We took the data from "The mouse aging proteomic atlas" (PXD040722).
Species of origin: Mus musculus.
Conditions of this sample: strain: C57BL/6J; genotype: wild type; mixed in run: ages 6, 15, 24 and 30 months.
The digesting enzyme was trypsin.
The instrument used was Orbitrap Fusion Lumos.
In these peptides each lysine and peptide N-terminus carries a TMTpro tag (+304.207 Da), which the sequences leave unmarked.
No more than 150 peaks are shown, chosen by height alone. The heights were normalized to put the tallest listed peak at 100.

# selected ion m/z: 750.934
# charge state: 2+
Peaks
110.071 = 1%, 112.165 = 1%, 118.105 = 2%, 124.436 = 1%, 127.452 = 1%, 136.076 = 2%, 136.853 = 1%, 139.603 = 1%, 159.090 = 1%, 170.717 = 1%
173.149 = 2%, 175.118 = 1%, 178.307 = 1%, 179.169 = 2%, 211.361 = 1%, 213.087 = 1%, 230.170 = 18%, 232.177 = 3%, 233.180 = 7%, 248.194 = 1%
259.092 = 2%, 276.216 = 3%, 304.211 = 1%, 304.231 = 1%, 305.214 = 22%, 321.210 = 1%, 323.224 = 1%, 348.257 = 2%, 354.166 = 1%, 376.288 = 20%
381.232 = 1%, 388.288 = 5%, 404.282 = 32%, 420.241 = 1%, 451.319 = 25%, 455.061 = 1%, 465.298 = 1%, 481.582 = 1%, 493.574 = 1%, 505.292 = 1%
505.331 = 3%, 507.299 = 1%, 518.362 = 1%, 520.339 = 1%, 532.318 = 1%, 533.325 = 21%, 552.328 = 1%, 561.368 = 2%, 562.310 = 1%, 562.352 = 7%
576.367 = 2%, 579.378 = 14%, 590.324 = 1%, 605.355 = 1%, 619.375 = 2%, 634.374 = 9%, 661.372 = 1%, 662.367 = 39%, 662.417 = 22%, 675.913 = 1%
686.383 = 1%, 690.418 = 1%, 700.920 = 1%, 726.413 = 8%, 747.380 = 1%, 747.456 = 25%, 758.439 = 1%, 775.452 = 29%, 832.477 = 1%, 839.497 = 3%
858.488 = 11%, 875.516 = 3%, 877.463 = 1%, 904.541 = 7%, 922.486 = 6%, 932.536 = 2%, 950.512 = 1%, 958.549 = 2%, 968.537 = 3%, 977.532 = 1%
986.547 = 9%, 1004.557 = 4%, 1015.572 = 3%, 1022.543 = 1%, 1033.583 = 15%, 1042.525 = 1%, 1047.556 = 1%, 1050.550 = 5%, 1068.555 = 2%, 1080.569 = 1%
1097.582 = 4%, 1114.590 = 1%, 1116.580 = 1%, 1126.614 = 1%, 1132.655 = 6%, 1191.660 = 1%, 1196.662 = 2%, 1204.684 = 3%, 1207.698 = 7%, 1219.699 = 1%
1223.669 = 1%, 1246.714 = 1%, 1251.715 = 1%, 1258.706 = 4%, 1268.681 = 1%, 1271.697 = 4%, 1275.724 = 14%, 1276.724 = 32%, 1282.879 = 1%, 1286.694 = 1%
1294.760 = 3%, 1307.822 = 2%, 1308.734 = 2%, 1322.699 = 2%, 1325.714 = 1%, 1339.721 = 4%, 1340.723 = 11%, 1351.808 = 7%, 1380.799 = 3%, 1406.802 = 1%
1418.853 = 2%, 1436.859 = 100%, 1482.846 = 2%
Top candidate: VEEIM(+15.99)QK (99%)
Modifications: oxidation on M5
Calculated monoisotopic mass: 1499.8515 Da
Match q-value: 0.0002
Source protein: Protein phosphatase 1B (Ppm1b, P36993)
Precursor neutral mass: 1499.853 Da
Residues the ladder does not order: none
Labelled peaks: y1 = 451.319, y2 = 579.378, y3 = 726.413, y4 = 839.497, y5 = 968.537, y6 = 1097.582, b1 = 404.282, b2 = 533.325, b3 = 662.367, b4 = 775.452, b5 = 922.486, b6 = 1050.550, y2-H2O = 561.368, y2-NH3 = 562.352, y3-CH4SO = 662.417, y5-CH4SO = 904.541, y6-CH4SO = 1033.583, b5-CH4SO = 858.488, b6-CH4SO = 986.547, a1 = 376.288, a2 = 505.331, a3 = 634.374, a4 = 747.456, a6 = 1022.543, cleaved tag = 305.214